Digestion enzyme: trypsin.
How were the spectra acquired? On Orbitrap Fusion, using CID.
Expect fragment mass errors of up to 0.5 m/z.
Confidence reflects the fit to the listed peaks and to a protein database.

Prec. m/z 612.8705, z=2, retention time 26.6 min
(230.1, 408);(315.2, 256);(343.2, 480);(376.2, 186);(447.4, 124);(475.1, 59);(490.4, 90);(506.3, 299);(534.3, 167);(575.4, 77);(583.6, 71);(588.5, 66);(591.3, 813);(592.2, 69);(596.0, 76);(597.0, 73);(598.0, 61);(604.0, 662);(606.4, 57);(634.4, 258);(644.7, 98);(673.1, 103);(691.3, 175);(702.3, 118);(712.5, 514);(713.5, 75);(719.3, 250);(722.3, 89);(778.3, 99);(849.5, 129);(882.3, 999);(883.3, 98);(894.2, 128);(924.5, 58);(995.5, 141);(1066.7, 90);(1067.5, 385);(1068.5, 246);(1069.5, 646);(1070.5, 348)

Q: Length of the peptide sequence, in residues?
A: 7 residues in total.

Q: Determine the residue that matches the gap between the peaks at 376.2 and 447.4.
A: The spacing comes out at 71.2. That corresponds to alanine (A), residue mass 71.0.

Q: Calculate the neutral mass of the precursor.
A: 1223.726 Da, calculated as (m/z − 1.00728) × 2.

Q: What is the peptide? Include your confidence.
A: [+229.1629]-IYQGSAK[+229.1629]
Estimated probability: 99%

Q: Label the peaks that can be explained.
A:
y1: 376.2
y2: 447.4
y3: 534.3
y4: 591.3
y5: 719.3
y6: 882.3
b1: 343.2
b2: 506.3
b3: 634.4
b4: 691.3
b5: 778.3
b6: 849.5
y5-NH3: 702.3
a1: 315.2
a3: 606.4
precursor-H2O 2+: 604.0
y4 isotope: 592.2
y6 isotope: 883.3

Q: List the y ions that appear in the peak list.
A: y1, y2, y3, y4, y5 and y6.